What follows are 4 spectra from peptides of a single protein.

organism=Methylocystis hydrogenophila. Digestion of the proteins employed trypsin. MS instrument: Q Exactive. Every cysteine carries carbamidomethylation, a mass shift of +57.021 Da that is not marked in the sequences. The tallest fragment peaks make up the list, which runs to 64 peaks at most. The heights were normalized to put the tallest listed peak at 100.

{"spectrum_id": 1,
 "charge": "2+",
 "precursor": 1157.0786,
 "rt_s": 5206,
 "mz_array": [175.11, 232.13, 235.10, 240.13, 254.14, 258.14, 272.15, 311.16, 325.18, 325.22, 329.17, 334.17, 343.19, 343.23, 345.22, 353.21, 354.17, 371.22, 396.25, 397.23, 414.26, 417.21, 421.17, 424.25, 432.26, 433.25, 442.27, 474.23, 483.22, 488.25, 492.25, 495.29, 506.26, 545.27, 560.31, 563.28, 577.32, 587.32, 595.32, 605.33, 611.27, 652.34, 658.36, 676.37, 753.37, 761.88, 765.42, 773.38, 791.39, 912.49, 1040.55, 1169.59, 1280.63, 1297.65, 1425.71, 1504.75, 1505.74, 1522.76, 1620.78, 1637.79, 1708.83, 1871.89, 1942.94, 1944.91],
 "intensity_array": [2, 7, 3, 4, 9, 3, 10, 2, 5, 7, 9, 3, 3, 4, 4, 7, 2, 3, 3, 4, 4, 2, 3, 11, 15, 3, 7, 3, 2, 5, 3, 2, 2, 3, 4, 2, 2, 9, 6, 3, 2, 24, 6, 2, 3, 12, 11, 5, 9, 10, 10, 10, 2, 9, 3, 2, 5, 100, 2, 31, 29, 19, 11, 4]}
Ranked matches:
1. LGTVAYADPQQEQFLGYSLGR | 0.99
Interpreted peaks:
y13 1522.76
y14 1637.79
y15 1708.83
y6 652.34
y16 1871.89
y4 432.26
y13++ 761.88
y17 1942.94
y7 765.42
y10 1169.59
y9 1040.55
y8 912.49
b6-H2O 587.32
b8 791.39
y11 1297.65
b5 442.27
b7-H2O 658.36
y5 595.32
b8-H2O 773.38
y13-NH3 1505.74
b6 605.33
y12 1425.71
internal AYAD 421.17
y13-NH3++ 753.37
internal PQQEQ 611.27
y11-NH3 1280.63
y13-H2O 1504.75
b7 676.37
internal PQQE 483.22

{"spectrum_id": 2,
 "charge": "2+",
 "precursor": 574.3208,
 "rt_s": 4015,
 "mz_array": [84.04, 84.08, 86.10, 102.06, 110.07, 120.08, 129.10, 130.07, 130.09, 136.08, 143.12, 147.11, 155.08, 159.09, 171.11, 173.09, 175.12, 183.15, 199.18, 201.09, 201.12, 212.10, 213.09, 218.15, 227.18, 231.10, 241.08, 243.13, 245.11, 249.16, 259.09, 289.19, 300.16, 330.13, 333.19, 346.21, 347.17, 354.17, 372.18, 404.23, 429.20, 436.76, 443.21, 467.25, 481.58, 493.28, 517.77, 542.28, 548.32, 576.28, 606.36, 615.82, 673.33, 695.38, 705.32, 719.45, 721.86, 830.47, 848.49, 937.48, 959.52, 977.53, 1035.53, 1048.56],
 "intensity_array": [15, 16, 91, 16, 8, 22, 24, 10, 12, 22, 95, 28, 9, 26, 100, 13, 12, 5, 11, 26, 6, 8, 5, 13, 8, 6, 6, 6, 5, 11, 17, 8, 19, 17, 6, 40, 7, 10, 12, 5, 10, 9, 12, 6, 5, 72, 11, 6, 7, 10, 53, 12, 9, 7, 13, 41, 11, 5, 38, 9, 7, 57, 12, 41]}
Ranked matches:
1. VAEELIFGAAK | 0.99
Interpreted peaks:
b2 171.11
a2 143.12
imm(L/I) 86.10
y5 493.28
y9 977.53
y6 606.36
y7 719.45
y10 1048.56
y4 346.21
y8 848.49
y1 147.11
internal AE 201.09
y1-H2O 129.10
imm(F) 120.08
b3 300.16
internal EE 259.09
internal AEE 330.13
imm(E) 102.06
imm(K-NH3) 84.08
imm(E-H2O) 84.04
internal AE-CO 173.09
y2 218.15
y1-NH3 130.09
internal AEEL 443.21
internal EEL 372.18
internal LI-CO 199.18
b4 429.20
internal EEL-H2O 354.17
y3 289.19
internal LI 227.18
internal FGAA 347.17
y9-H2O 959.52
internal EE-CO 231.10
internal EL 243.13
y2-NH3 201.12
b5 542.28
internal EE-H2O 241.08
y8-H2O 830.47

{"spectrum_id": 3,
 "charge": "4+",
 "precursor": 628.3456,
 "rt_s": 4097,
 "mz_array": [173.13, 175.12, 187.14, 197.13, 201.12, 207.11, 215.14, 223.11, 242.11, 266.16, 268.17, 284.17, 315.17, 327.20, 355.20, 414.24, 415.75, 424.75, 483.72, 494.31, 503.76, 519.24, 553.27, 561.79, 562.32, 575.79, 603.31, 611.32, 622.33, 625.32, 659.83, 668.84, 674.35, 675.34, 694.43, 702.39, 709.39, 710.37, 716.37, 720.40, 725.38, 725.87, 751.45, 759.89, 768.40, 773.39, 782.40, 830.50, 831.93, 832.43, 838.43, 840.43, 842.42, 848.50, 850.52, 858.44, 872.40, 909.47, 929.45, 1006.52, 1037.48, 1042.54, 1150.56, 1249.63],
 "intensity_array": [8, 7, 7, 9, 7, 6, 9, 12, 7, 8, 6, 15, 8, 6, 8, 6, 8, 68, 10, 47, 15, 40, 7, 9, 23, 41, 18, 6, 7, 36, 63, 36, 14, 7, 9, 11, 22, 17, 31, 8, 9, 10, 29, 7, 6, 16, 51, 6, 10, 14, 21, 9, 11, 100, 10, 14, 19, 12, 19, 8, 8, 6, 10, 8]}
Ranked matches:
1. LTAYHEGGHALVSLNVPGSIPIHK | 0.99
Interpreted peaks:
y8 848.50
y8++ 424.75
b13-H2O++ 659.83
b15++ 782.40
y4 494.31
b11++ 575.79
b10++ 519.24
b12++ 625.32
b13++ 668.84
b14-H2O++ 716.37
y7 751.45
b15-H2O++ 773.39
y2 284.17
b16++ M+1 832.43
b11 1150.56
b16++ 831.93
b9++ 483.72
b2-H2O 197.13
b14++ 725.38
b2 215.14
y6 694.43
b10 1037.48
y8-H2O++ 415.75
b12 1249.63
internal SLN 315.17
y2-H2O 266.16
internal SL-CO 173.13
internal PGSI 355.20
a2 187.14
internal PGS 242.11
internal SL 201.12
b3-H2O 268.17
internal LNV 327.20
internal VSLN 414.24

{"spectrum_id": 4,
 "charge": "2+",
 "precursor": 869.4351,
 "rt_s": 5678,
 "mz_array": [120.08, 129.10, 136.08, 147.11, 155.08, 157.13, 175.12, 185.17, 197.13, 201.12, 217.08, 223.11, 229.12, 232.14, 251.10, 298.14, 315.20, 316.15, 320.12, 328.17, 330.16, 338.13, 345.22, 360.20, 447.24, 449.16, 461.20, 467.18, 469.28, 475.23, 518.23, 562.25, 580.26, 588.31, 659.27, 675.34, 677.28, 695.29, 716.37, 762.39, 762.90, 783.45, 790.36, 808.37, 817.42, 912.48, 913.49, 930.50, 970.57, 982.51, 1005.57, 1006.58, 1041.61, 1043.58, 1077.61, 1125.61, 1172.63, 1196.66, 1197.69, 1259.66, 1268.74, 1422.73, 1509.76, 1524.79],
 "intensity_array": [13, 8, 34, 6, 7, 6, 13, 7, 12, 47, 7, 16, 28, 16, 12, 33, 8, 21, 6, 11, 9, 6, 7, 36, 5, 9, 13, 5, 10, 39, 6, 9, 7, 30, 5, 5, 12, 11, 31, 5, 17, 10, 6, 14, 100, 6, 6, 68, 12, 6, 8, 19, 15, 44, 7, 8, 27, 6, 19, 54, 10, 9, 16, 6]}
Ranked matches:
1. DISYSELLTQIDQGR | 0.99
Interpreted peaks:
y7 817.42
y8 930.50
y11 1259.66
a2 201.12
y9 1043.58
y4 475.23
y3 360.20
imm(Y) 136.08
b3-H2O 298.14
y6 716.37
y5 588.31
b2 229.12
y10 1172.63
b3 316.15
y13 1509.76
y2 232.14
internal SY-CO 223.11
b7 808.37
b4-H2O 461.20
y1 175.12
b6-H2O 677.28
internal SY 251.10
b6 695.29
y12 1422.73
internal SEL 330.16
internal SE 217.08
b7-H2O 790.36
internal SYS 338.13
internal SYS-H2O 320.12
y8-H2O M+1 913.49
y8-H2O 912.48
internal SYSE 467.18

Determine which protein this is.
ATP-dependent zinc metalloprotease FtsH (ftsH, A0A3G8M756, Methylocystis rosea).

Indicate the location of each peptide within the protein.
DISYSELLTQIDQGR (36-50), LTAYHEGGHALVSLNVPGSIPIHK (414-437), VAEELIFGAAK (478-488), LGTVAYADPQQEQFLGYSLGR (517-537).

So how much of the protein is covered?
The coverage comes to 71 of 637 residues, or 11%.